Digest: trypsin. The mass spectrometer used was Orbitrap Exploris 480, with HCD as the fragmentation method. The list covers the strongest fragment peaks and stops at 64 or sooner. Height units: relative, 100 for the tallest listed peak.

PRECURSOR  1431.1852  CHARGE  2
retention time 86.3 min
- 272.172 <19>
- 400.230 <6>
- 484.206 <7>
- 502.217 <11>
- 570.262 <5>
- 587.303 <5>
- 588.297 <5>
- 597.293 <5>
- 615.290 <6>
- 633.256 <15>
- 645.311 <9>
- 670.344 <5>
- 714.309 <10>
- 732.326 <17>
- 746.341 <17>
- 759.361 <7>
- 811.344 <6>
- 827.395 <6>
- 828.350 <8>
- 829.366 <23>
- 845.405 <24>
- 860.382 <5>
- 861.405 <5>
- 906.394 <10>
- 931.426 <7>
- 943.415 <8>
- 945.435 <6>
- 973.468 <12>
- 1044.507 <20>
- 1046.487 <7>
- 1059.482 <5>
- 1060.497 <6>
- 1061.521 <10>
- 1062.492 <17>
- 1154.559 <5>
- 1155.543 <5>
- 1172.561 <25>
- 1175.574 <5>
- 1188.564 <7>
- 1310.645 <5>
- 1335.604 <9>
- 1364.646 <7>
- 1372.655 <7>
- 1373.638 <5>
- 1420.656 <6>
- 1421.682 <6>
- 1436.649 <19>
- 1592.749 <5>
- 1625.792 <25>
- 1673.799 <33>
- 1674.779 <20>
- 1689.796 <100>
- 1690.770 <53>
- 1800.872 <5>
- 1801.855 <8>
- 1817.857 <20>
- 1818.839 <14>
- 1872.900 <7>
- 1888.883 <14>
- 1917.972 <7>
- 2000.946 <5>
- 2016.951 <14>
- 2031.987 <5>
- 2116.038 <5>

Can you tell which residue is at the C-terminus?
Arginine, R.

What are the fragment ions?
  272.172 y2
  400.230 y3
  588.297 y5
  645.311 y6
  759.361 y7
  906.394 y8
  1062.492 y10
  1175.574 y11
  1335.604 y12
  1436.649 y13
  1592.749 y15
  1689.796 y16
  1817.857 y17
  1888.883 y18
  2016.951 y19
  2116.038 y20
  502.217 b5
  615.290 b6
  746.341 b7
  845.405 b8
  973.468 b9
  1044.507 b10
  1172.561 b11
  1372.655 y13-64
  1625.792 y16-64
  484.206 b5-18
  597.293 b6-18
  827.395 b8-18
  1154.559 b11-18
  1155.543 b11-17
  587.303 a6

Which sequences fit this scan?
ISGEDLMVQAQPGVTC[Carbamidomethyl]LGVM[Oxidation]NGGMQPR
Posterior probability: 99%
Other candidates: none in contention

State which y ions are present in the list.
y2, y3, y5, y6, y7, y8, y10, y11, y12, y13, y15, y16, y17, y18, y19 and y20.

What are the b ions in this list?
b5, b6, b7, b8, b9, b10 and b11.

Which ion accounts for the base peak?
Identity of m/z 1689.796: y16 - the last 16 residues (PGVTCLGVMNGGMQPR), charge 1+.

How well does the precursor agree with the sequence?
The computed m/z is 1431.1743; the error is therefore +7.6 ppm.